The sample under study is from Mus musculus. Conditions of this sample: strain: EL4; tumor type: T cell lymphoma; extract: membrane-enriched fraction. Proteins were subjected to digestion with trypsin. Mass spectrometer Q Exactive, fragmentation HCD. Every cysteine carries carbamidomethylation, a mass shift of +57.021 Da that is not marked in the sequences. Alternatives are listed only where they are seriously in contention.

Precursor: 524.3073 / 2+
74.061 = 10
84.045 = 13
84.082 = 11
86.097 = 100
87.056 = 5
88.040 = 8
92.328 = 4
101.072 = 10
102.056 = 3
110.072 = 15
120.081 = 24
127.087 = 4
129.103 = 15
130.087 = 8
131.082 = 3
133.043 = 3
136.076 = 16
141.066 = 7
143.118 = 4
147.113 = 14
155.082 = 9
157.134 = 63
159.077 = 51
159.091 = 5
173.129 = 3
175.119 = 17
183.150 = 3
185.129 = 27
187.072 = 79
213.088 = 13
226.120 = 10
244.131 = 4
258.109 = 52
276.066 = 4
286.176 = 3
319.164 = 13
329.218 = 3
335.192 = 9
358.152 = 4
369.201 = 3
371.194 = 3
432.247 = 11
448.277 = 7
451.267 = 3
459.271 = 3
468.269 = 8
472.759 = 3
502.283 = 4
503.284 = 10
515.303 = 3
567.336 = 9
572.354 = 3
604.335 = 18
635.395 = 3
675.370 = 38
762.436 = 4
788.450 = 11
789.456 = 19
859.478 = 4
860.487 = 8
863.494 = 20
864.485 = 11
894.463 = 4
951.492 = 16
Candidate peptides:
1. ALTSNLLSTK, 0.95
Formula: C45H82N12O16 | Calculated mass: 1046.5972 Da | Intensity explained: 35% | Backbone bonds with an ion: 5 of 9 | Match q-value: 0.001 | Source protein: Nesprin-2 (Syne2, Q6ZWQ0) | Position in protein: 3396-3405 | Species: Mus musculus | Neutral mass: 1046.600 Da | Order not fixed by the main ion series: A1-L2, S4-L6, S8-T9
Explained peaks: Imm-L/I = 86.097; a2 = 157.134; b2 = 185.129; y8 = 863.494; y1-H2O = 129.103; y1 = 147.113; Imm-K-NH3 = 84.082; y8^2+ = 432.247; Imm-T = 74.061; y3 = 335.192; y1-NH3 = 130.087; y4 = 448.277; Imm-N = 87.056; y7 = 762.436; prec-H2O^2+ = 515.303; b3 = 286.176
Likely co-fragmented peptide: DAALATALGDK, 2+, precursor 523.28. Ions: b2 = 187.072; b3 = 258.109; y3 = 319.164; b4 = 371.194; y5 = 503.284; y6 = 604.335; y7 = 675.370; y8 = 788.450